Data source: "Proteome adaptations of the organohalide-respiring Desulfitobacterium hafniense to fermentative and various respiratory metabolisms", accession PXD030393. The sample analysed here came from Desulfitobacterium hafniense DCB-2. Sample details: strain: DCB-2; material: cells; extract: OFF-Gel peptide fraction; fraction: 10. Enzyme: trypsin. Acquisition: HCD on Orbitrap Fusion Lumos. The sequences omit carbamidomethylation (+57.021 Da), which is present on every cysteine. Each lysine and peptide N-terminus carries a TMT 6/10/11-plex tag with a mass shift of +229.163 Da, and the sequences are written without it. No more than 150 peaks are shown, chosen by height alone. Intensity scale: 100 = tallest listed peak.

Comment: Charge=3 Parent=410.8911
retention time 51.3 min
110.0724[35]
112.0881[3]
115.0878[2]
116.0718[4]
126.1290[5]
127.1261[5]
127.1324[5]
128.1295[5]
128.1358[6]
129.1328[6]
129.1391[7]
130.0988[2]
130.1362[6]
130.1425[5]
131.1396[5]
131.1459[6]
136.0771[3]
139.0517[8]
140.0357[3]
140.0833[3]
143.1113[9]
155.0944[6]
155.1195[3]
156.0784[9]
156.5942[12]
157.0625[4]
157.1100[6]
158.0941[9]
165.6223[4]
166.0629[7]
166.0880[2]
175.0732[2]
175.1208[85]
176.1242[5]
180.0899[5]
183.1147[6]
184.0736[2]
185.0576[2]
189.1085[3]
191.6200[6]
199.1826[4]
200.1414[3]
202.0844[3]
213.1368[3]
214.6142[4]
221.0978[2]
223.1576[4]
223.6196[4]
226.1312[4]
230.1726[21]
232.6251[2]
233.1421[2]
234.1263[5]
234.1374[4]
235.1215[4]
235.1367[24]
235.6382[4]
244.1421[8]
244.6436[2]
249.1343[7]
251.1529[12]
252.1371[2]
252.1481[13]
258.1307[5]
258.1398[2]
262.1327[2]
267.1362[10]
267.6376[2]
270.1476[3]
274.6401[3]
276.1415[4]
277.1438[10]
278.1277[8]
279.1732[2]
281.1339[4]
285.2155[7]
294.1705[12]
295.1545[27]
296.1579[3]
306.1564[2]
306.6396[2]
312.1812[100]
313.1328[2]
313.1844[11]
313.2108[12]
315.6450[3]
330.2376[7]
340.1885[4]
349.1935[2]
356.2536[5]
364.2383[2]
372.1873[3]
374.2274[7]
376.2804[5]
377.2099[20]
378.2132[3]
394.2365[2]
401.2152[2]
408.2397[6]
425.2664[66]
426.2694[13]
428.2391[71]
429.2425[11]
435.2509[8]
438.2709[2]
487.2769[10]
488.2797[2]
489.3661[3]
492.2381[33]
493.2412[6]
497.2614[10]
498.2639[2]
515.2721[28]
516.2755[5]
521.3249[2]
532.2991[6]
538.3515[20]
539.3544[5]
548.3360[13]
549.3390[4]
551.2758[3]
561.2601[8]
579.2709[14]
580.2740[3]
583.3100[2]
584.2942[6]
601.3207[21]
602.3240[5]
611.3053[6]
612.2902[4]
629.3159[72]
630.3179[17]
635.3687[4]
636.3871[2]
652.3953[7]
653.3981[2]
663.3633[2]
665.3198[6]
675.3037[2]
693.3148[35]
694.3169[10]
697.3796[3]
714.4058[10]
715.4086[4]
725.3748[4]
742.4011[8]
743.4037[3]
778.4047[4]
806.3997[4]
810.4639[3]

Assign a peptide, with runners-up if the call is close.
M[Oxidation]DSNLIHR - confident

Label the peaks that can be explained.
imm. H = 110.0724 | imm. R-NH3 = 112.0881 | tag reporter = 126.1290 | tag reporter = 127.1261 | tag reporter = 127.1324 | tag reporter = 128.1295 | tag reporter = 128.1358 | tag reporter = 129.1328 | tag reporter = 129.1391 | tag reporter = 130.1362 | tag reporter = 130.1425 | tag reporter = 131.1396 | tag reporter = 131.1459 | y2++ = 156.5942 | y1-H2O = 157.1100 | y1-NH3 = 158.0941 | y1 = 175.1208 | y1 isotope = 176.1242 | int. SN-H2O = 184.0736 | int. SN = 202.0844 | y3++ = 213.1368 | int. IH-CO = 223.1576 | cleaved tag = 230.1726 | int. IH = 251.1529 | y2-H2O = 294.1705 | y2-NH3 = 295.1545 | y2-NH3 isotope = 296.1579 | y2 = 312.1812 | y2 isotope = 313.1844 | int. LIH = 364.2383 | b1 = 377.2099 | b1 isotope = 378.2132 | y3-NH3 = 408.2397 | y3 = 425.2664 | y3 isotope = 426.2694 | b2-CH4SO = 428.2391 | b2-CH4SO isotope = 429.2425 | b2 = 492.2381 | b2 isotope = 493.2412 | b3-CH4SO = 515.2721 | b3-CH4SO isotope = 516.2755 | y4-NH3 = 521.3249 | y4 = 538.3515 | y4 isotope = 539.3544 | a3 = 551.2758 | b3-H2O = 561.2601 | b3 = 579.2709 | b3 isotope = 580.2740 | b4-CH4SO = 629.3159 | b4-CH4SO isotope = 630.3179 | y5-NH3 = 635.3687 | y5 = 652.3953 | y5 isotope = 653.3981 | a4 = 665.3198 | b4-H2O = 675.3037 | b4 = 693.3148 | b4 isotope = 694.3169 | b5-CH4SO = 742.4011 | b5-CH4SO isotope = 743.4037 | a5 = 778.4047 | b5 = 806.3997

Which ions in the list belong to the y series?
y1, y2, y3, y4 and y5.

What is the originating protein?
Transcriptional regulator, TetR family (Dhaf_4542, B8FWP5), residues 1 to 8.

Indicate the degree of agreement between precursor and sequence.
The expected m/z is 410.8869, making the error +10.2 ppm.

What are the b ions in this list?
b1, b2, b3, b4 and b5.